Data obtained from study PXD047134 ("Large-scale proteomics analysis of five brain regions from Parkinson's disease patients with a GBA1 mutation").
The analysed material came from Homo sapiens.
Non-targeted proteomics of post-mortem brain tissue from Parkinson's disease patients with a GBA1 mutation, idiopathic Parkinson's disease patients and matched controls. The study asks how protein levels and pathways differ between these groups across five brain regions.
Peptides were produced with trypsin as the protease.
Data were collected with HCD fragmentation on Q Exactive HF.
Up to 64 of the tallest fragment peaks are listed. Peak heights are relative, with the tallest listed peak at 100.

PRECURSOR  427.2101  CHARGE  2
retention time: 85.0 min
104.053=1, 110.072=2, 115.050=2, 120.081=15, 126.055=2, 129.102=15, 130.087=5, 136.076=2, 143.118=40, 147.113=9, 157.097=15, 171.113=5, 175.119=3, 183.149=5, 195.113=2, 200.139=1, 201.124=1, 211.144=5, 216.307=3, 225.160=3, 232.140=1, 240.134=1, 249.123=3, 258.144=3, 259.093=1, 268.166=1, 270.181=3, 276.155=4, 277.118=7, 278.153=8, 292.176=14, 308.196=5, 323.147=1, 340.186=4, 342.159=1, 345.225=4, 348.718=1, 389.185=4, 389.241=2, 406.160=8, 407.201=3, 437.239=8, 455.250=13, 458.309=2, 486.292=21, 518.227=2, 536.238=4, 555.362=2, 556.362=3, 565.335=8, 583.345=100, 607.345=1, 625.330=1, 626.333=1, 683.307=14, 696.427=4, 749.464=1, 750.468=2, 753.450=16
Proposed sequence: GIFEEMK
Confidence: 98%
Modifications: none | Formula: C38H60N8O12S | Error: +0.6 ppm | Measured neutral mass: 852.406 Da
Interpreted peaks:
| m/z | ion |
|---|---|
| 147.113 | y1 |
| 278.153 | y2 |
| 407.201 | y3 |
| 536.238 | y4 |
| 683.307 | y5 |
| 342.159 | y5++ |
| 171.113 | b2 |
| 129.102 | y1-H2O |
| 130.087 | y1-NH3 |
| 389.185 | y3-H2O |
| 518.227 | y4-H2O |
| 143.118 | a2 |
| 406.160 | FEE internal |
| 104.053 | immonium M |
| 120.081 | immonium F |
Likely co-fragmented peptide: GGDGIKPPPIIGR/3 at m/z 426.25, with b2 115.050, y1 175.119, y2 232.140, y3 345.225, y4 458.309, y5 555.362, b7 625.330, y7 749.464